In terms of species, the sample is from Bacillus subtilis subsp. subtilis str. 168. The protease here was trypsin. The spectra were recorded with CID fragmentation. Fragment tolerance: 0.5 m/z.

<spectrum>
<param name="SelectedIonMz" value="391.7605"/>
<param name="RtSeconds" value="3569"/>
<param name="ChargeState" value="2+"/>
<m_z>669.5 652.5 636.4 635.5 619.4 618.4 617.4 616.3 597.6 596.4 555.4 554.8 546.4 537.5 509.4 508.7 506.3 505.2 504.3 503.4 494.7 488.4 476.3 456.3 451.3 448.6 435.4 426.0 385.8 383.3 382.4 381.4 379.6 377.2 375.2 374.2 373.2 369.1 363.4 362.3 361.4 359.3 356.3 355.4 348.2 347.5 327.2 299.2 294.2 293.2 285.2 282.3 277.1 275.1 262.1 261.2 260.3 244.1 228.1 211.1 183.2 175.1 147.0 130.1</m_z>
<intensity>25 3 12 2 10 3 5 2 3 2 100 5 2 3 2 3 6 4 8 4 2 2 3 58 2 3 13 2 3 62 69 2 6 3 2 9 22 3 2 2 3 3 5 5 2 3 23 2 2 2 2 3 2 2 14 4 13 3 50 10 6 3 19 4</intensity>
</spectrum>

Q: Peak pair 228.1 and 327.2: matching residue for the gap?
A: It works out to 99.1, which fits valine (V) (residue mass 99.1).

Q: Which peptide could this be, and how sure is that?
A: LNVPVIK (prob. 99%)

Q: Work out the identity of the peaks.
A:
* 147.0 = y1
* 260.3 = y2
* 359.3 = y3
* 456.3 = y4
* 555.4 = y5
* 669.5 = y6
* 228.1 = b2
* 327.2 = b3
* 636.4 = b6
* 130.1 = y1-NH3
* 211.1 = b2-NH3
* 506.3 = b5-NH3
* 619.4 = b6-NH3
* 299.2 = a3
* 382.4 = precursor-H2O++

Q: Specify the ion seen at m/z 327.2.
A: That peak, m/z 327.2, is b3: the first 3 residues (LNV), charge 1+.